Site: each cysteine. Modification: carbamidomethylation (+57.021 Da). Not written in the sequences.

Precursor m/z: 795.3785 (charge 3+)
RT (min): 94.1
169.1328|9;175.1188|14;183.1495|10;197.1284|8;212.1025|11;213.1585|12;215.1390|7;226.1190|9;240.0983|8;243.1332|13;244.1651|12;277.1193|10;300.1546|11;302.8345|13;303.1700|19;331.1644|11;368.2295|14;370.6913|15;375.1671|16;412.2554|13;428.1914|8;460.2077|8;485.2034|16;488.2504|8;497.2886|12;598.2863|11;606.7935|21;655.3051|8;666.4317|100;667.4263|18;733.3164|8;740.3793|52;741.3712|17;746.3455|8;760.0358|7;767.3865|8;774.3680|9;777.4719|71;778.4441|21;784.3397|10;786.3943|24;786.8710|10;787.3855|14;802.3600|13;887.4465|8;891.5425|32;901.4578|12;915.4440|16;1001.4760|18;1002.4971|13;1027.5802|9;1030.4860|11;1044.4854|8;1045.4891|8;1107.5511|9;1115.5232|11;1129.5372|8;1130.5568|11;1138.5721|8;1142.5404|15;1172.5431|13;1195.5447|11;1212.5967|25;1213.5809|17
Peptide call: EPFELGELEQPNGGFPCAPAPK - probable, 90%
Calculated mass: 2383.1154 Da | Bonds covered: 10 of 21 | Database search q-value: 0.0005 | Precursor neutral mass: 2383.114 Da | Order not fixed by the main ion series: E1-E7, P16-A18, P19-A20, P21-K22
Assignments: 244.1651 y2+ +PK, 412.2554 y4+ +PA, 740.3793 y7+ +PCA, 370.6913 y7++, 887.4465 y8+ +F, 1001.4760 y10+ +GG, 1115.5232 y11+ +N, 606.7935 y12++ +P, 802.3600 b7+, 915.4440 b8+ +L, 1044.4854 b9+ +E, 1172.5431 b10+ +Q, 1195.5447 y12-NH3+, 485.2034 b4-H2O+, 598.2863 b5-H2O+, 655.3051 b6-H2O+, 774.3680 a7+, 300.1546 internal-ELG, 1045.4891 b9+ M+1

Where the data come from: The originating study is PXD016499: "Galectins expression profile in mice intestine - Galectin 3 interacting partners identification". The sample analysed here came from Mus musculus. Recorded for this sample: strain: C57BL/6; material: jejunum enterocytes. Enzymatic digestion was performed using trypsin. Dissociation method: HCD.